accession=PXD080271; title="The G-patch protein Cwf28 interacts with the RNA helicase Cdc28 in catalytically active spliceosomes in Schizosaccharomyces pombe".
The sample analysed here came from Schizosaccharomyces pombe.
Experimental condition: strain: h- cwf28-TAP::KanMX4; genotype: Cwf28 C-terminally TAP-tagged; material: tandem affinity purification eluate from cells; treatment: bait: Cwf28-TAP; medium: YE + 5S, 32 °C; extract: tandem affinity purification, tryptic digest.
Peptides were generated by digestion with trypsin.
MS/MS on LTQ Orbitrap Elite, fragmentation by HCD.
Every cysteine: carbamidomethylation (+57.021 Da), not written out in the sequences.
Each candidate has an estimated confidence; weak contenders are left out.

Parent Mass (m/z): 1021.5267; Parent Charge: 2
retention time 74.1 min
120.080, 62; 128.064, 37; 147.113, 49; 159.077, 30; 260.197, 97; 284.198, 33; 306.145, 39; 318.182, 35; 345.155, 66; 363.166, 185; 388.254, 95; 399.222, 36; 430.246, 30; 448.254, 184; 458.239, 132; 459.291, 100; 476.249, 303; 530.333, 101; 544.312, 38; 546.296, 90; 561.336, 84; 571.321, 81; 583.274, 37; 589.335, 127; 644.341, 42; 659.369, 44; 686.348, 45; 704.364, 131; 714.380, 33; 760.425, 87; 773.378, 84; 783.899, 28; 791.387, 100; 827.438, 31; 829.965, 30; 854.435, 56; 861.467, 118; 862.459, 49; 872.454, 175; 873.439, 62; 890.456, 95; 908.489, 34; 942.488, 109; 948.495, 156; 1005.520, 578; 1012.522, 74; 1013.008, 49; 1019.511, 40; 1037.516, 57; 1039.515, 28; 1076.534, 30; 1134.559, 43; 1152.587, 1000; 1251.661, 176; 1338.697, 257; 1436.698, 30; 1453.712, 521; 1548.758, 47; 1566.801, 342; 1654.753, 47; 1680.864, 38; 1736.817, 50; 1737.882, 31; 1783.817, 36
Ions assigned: 147.113 [y(1) +K], 260.197 [y(2) +L], 388.254 [y(3) +Q], 459.291 [y(4) +A], 530.333 [y(5) +A], 659.369 [y(6) +E], 760.425 [y(7) +T], 861.467 [y(8) +T], 948.495 [y(9) +S], 1005.520 [y(10) +G], 1152.587 [y(11) +F], 1251.661 [y(12) +V], 1338.697 [y(13) +S], 1453.712 [y(14) +D], 1566.801 [y(15) +L], 783.899 [y(15)++], 942.488 [y(18)++ +FGL], 159.077 [b(2) +SA], 306.145 [b(3) +F], 363.166 [b(4) +G], 476.249 [b(5) +L], 589.335 [b(6) +L], 704.364 [b(7) +D], 791.387 [b(8) +S], 890.456 [b(9) +V], 1037.516 [b(10) +F], 1134.559 [y(11)-H2O], 1436.698 [y(14)-NH3], 345.155 [b(4)-H2O], 458.239 [b(5)-H2O], 571.321 [b(6)-H2O], 686.348 [b(7)-H2O], 773.378 [b(8)-H2O], 872.454 [b(9)-H2O], 1019.511 [b(10)-H2O], 1076.534 [b(11)-H2O], 448.254 [a(5)], 561.336 [a(6)], 1012.522 [precursor-H2O++], 1013.008 [precursor-NH3++], 284.198 [int. GLL], 318.182 [int. FGL], 399.222 [int. GLLD], 120.080 [F immonium]
Leading candidate: SAFGLLDSVFGSTTEAAQLK
Est. probability: 99%
Other possibilities: n/a
Modifications: none | Chemical formula: C91H144N22O31 | Calculated mass: 2041.0368 Da | Mass error: +1.0 ppm | Explained intensity: 88% | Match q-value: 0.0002 | Source protein: Large ribosomal subunit protein uL4A (rpl402, P35679) | Residues: 255-274 | Neutral mass: 2041.039 Da | Stretches of unproven order: S1-A2